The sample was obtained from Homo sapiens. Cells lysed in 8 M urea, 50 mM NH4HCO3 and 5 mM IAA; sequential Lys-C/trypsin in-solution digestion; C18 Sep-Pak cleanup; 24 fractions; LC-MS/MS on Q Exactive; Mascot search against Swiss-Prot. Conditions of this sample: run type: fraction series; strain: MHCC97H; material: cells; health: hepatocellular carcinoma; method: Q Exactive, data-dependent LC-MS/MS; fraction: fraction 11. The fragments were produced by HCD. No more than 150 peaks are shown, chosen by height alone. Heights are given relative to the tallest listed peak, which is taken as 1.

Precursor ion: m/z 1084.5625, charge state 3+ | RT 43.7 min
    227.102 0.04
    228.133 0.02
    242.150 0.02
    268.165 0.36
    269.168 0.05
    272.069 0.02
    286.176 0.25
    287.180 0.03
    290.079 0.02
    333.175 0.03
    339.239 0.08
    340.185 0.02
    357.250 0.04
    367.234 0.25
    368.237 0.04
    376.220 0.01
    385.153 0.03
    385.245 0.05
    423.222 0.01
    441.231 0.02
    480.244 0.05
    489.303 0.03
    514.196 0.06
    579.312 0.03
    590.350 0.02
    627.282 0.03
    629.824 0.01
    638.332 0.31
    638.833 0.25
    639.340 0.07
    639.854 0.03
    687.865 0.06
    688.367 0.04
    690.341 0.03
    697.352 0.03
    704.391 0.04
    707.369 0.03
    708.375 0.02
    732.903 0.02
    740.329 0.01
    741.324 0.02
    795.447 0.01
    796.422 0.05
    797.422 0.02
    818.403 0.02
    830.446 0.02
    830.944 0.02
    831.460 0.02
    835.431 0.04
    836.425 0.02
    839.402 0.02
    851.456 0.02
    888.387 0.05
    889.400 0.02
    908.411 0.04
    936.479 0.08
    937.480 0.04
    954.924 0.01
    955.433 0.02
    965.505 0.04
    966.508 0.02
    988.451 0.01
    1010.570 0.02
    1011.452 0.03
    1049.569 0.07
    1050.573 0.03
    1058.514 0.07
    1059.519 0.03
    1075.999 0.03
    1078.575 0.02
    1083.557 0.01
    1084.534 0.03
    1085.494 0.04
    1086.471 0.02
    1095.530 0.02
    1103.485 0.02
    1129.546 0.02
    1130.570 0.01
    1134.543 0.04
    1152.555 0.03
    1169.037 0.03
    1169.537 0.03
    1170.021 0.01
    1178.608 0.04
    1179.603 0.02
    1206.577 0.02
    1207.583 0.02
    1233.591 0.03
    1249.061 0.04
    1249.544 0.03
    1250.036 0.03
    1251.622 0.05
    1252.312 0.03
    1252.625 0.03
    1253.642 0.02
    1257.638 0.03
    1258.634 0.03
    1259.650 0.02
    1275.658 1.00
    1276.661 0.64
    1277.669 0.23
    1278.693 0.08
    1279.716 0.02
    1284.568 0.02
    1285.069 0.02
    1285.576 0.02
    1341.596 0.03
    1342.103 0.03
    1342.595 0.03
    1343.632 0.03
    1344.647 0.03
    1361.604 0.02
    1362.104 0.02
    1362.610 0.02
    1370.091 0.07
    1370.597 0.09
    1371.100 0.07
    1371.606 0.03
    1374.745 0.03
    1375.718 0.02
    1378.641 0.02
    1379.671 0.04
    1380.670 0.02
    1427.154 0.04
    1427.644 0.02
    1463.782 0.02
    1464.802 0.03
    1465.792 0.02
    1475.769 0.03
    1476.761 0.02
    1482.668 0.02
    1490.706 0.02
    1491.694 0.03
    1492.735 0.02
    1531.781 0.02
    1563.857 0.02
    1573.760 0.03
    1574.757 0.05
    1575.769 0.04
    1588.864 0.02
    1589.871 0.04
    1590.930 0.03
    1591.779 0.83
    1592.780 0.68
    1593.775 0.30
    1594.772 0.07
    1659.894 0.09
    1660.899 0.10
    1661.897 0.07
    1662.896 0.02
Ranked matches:
- [Carbamyl]-GFAPLTSRGSQQYRALTVPELTQQVFDAK (prob. 0.90)
Modifications: carbamylation on the N-terminus
Chemical formula: C144H227N41O45
Monoisotopic mass: 3250.6735 Da
Mass error: -2.4 ppm
Backbone bonds with an ion: 13 of 28
From protein: Tubulin beta chain (TUBB, P07437)
Position in protein: 269-297
What each peak is:
ion	m/z
internal ALT-H2O	268.165
internal ALT-H2O 13C	269.168
internal ALT	286.176
internal ALT 13C	287.180
y3	333.175
internal PEL	340.185
internal ALTV	385.245
internal PELT	441.231
y4	480.244
y5	579.312
y11-NH3++	629.824
y11++	638.332
y11++ 13C	638.833
y11++ 13C2	639.340
y12++	687.865
y12++ 13C	688.367
y6-NH3	690.341
internal PELTQQ	697.352
y6	707.369
y6 13C	708.375
y7-NH3	818.403
y15++	830.446
y15++ 13C	830.944
y7	835.431
y8	936.479
y8 13C	937.480
y9	1049.569
y9 13C	1050.573
precursor-H2O+++	1078.575
y10	1178.608
y10 13C	1179.603
y11-H2O	1257.638
y11-NH3	1258.634
y11	1275.658
y11 13C	1276.661
y11 13C2	1277.669
y12	1374.745
y13	1475.769
y13 13C	1476.761
b14-H2O	1574.757
b14-H2O 13C	1575.769
y14	1588.864
y14 13C	1589.871
y15	1659.894
y15 13C	1660.899
y15 13C2	1661.897
y15 13C3	1662.896